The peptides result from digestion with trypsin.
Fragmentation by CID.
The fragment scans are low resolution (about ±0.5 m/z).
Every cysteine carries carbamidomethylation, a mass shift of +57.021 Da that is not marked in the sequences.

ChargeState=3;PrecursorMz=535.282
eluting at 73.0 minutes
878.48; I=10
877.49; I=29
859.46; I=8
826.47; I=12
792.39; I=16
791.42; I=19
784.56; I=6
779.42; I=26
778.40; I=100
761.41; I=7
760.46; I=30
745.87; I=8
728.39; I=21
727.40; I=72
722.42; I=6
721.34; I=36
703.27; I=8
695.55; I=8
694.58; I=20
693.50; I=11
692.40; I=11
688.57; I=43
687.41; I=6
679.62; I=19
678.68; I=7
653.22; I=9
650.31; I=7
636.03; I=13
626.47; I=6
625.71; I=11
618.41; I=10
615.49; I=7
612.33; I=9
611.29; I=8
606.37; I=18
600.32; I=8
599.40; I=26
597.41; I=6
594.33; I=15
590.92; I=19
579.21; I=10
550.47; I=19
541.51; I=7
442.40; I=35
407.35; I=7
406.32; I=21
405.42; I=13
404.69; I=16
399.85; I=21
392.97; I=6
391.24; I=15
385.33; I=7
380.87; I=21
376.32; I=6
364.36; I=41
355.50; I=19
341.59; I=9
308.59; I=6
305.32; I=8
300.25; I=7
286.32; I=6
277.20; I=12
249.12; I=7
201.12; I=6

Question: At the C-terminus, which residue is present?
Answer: Lysine, i.e. K.

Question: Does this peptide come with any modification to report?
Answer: None.

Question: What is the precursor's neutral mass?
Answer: 1602.824 Da, the result of (m/z minus 1.00728) times 3.

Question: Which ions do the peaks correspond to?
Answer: y3 +SAK 305.32; y4 +T 406.32; y6 +TV 606.37; y7 +D 721.34; y8 +G 778.40; y9 +V 877.49; y13²⁺ 688.57; b3 +DIR 385.33; b5 +DV 599.40; b5²⁺ 300.25; b6 +Q 727.40; b6²⁺ 364.36; b7 +V 826.47; b8²⁺ +G 442.40; b10²⁺ +DT 550.47; b12²⁺ +VT 650.31; y8-H2O²⁺ 380.87; y9-H2O 859.46; b11-H2O²⁺ 590.92; y4 iso1 407.35; b5 iso1 600.32; y7 iso1 722.42; b6 iso1 728.39; y8 iso1 779.42; y9 iso1 878.48

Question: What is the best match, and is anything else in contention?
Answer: DIRDVQVGDTVTSAK (99%)